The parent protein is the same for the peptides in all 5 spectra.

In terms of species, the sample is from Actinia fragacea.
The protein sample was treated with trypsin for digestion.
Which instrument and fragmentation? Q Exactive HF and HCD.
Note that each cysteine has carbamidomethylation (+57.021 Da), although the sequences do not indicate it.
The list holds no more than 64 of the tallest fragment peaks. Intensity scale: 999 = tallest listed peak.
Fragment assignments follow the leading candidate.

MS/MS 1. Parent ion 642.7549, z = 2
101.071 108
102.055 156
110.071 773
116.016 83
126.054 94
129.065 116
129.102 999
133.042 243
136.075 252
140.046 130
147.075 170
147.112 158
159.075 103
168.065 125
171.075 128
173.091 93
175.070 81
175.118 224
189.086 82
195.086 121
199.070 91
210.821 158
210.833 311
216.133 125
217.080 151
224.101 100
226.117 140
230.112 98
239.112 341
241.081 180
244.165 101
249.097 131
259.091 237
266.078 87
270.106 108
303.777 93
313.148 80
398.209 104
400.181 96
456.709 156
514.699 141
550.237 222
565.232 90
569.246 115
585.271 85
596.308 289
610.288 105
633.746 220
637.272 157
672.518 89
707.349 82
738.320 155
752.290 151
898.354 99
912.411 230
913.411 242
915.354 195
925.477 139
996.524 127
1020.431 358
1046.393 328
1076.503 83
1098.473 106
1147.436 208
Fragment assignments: imm(H) 110.071 | imm(C(cam)) 133.042 | imm(Y) 136.075 | y1 175.118 | b2 239.112 | y9-18^2 514.699 | y5 550.237 | p-18^2 633.746 | y7 752.290 | y8 915.354 | y9 1046.393 | y10 1147.436
Candidate: HTMYSDGACSR, firm

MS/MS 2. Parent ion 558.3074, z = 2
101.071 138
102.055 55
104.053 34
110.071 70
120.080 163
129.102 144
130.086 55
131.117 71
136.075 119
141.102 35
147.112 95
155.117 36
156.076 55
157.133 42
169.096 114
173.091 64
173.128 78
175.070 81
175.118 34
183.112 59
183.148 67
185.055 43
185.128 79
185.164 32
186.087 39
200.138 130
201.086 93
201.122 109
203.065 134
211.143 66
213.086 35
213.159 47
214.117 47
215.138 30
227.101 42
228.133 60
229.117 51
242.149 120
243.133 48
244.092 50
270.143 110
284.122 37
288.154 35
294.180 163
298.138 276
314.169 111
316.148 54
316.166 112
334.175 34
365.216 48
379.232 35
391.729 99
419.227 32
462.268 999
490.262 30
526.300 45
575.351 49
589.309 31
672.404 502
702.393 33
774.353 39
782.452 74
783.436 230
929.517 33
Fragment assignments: imm(Q) 101.071 | imm(F) 120.080 | y1-18 129.102 | y1-17 130.086 | PA-28 internal 141.102 | y1 147.112 | PA internal 169.096 | SI-28 internal 173.128 | a2 175.070 | SI-18 internal 183.112 | PI-28 internal 183.148 | b2-18 185.055 | SI internal 201.122 | b2 203.065 | PI internal 211.143 | IQ internal 242.149 | a3 288.154 | y2 294.180 | b3-18 298.138 | b3 316.148 | PAF internal 316.166 | y3 365.216 | PIPA internal 379.232 | y4 462.268 | PIPAF internal 526.300 | y5 575.351 | y6 672.404 | y7-17 783.436
Candidate: DSIQPIPAFK, firm

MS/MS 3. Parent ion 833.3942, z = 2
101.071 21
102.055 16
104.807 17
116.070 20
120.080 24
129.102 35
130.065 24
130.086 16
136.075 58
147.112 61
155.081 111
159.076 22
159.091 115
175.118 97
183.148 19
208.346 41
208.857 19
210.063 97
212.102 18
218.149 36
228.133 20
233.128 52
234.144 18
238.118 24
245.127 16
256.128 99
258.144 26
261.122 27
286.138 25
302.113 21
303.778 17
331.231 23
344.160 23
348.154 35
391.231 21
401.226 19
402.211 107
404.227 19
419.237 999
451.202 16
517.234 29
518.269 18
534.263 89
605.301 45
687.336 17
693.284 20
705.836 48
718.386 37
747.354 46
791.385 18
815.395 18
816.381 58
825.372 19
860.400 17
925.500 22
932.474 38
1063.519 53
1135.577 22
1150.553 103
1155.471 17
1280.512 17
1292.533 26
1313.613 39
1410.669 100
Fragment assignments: y1-18 129.102 | y1-17 130.086 | imm(Y) 136.075 | y1 147.112 | b2 155.081 | imm(W) 159.091 | y2 218.149 | a3 228.133 | b3-18 238.118 | b3 256.128 | PYS internal 348.154 | y3 404.227 | y4 518.269 | y5 605.301 | PYSMVD internal 693.284 | y12^2 705.836 | y6 718.386 | y13-18^2 747.354 | y7-18 815.395 | y7-17 816.381 | y8 932.474 | y9 1063.519 | y10 1150.553 | y11 1313.613 | y12 1410.669
Candidate: PGTPYSMVDISNWAK, firm

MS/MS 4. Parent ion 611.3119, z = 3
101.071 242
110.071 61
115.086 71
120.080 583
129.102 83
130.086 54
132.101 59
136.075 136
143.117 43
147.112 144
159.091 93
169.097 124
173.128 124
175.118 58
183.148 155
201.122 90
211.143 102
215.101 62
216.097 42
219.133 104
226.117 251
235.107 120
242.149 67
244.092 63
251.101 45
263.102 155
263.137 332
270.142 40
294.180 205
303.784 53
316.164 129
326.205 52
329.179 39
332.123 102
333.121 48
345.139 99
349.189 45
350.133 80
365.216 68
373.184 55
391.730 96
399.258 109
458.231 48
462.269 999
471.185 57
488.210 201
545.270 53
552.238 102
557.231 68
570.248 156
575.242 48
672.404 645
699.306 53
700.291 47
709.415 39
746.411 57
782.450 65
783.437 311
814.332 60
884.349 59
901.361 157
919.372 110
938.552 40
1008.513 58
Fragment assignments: a1 101.071 | imm(F) 120.080 | y1-18 129.102 | y1-17 130.086 | y1 147.112 | PA internal 169.097 | SI-28 internal 173.128 | PI-28 internal 183.148 | SI internal 201.122 | PI internal 211.143 | a2 216.097 | PQ internal 226.117 | FD-28 internal 235.107 | IQ internal 242.149 | b2 244.092 | FD internal 263.102 | y2 294.180 | PAF internal 316.164 | SIQ internal 329.179 | FDS-18 internal 332.123 | b3 345.139 | FDS internal 350.133 | y3 365.216 | PQF internal 373.184 | y4 462.269 | PQFD internal 488.210 | b5-18 552.238 | b5 570.248 | PQFDS internal 575.242 | y6 672.404 | b6-18 699.306 | b6-17 700.291 | y7-17 783.437 | b7-18 814.332 | b8-18 901.361 | b8 919.372
Candidate: QDTPQFDSIQPIPAFK, firm

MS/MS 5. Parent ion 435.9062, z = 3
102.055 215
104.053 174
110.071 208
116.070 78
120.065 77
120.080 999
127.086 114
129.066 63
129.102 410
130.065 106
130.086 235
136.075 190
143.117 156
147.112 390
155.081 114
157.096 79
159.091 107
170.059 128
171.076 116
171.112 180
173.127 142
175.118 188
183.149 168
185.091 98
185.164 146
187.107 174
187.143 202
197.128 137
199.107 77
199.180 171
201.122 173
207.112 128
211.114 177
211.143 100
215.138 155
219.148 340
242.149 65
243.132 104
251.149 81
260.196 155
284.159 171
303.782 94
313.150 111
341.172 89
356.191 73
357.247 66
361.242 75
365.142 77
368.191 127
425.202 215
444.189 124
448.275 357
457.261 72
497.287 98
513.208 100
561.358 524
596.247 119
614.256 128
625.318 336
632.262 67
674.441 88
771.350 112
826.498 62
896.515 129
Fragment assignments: imm(M) 104.053 | y1-18 129.102 | y1-17 130.086 | y1 147.112 | a2 171.112 | b2 199.107 | y2 260.196 | b4 313.150 | y3 361.242 | b5 444.189 | y4 448.275 | y9^2 497.287 | b6-18 513.208 | y5 561.358 | b7-18 614.256 | b7 632.262 | y6 674.441
Candidate: PTGGMSTIISTLK, firm

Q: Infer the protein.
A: Amine oxidase (LOC116296883, A0A6P8HWT9, Actinia tenebrosa).

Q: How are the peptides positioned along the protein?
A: PTGGMSTIISTLK (283-295), QDTPQFDSIQPIPAFK (356-371), DSIQPIPAFK (362-371), HTMYSDGACSR (422-432), PGTPYSMVDISNWAK (481-495).

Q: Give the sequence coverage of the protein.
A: They cover 55 of 564 residues (10%).